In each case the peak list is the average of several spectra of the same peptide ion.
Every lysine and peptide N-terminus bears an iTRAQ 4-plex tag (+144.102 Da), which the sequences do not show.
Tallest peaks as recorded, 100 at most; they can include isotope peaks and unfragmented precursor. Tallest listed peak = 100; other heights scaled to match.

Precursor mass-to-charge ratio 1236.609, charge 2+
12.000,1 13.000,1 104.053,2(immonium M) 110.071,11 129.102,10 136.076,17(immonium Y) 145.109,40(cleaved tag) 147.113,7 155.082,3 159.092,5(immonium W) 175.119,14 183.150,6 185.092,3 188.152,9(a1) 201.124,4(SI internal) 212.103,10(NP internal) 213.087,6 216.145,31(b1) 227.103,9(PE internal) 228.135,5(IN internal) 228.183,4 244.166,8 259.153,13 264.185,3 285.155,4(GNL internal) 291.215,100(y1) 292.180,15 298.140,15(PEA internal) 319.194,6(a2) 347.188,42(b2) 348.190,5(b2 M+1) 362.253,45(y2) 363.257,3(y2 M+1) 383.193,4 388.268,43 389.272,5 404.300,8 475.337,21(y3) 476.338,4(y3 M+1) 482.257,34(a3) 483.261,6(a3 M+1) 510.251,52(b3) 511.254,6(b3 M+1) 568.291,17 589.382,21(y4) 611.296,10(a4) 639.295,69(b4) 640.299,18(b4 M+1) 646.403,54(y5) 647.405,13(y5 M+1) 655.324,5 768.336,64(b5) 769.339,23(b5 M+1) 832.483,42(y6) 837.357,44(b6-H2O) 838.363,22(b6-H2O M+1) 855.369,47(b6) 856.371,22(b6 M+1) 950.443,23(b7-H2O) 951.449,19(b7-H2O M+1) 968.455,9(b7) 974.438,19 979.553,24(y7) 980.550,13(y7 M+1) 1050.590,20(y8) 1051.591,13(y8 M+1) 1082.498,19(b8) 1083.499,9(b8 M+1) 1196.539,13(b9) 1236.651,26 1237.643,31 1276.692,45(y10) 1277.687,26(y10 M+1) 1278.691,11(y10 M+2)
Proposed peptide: AMYEESINNPEAFWGNLAK
Chance of being right: 0.99
Chemical formula: C106[13C]6H166N26[15N]2O33S
Calculated monoisotopic mass: 2471.2035 Da
Bond coverage: 17 of 18

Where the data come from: The sample derives from Plasmodium falciparum. Spectra were acquired by HCD fragmentation.